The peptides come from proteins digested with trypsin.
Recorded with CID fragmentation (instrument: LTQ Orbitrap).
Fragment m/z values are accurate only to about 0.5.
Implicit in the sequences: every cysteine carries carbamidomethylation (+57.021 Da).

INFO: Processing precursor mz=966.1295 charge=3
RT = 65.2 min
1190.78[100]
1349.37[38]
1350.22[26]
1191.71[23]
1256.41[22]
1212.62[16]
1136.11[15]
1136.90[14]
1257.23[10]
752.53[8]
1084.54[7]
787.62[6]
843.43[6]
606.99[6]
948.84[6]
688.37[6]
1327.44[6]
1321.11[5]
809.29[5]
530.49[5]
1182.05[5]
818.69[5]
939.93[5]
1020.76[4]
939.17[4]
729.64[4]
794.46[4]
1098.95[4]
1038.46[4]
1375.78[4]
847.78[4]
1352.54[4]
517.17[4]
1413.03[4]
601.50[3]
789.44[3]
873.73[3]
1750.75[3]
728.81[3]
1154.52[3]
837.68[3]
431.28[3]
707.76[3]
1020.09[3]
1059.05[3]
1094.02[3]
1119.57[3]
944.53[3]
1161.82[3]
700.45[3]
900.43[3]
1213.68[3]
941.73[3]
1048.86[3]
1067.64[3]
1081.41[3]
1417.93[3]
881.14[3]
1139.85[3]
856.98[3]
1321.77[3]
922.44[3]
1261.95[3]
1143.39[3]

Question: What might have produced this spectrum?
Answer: AQGEMPDYQMELKYPEQASVAVQQR [99%]

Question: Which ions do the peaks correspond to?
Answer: [(431.28, "y3"), (530.49, "y4"), (601.50, "y5"), (700.45, "y6"), (787.62, "y7"), (1212.62, "y11"), (606.99, "y11++"), (809.29, "y14++"), (873.73, "y15++"), (939.17, "y16++"), (1190.78, "y20++"), (1256.41, "y21++"), (1349.37, "y23++"), (1020.09, "b17++"), (752.53, "y13++ or b13-H2O++"), (1213.68, "y11 isotope")]

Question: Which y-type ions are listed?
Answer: y3, y4, y5, y6, y7, y11, y14, y15, y16, y20, y21 and y23.

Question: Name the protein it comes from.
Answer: Substrate-binding domain-containing protein (GFL91_36170, A0A8I2GYB3, Rhizobium leguminosarum), residues 54 to 78.

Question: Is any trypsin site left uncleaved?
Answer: No cut occurred after K13, so the count is 1.

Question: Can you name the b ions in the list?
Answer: b17.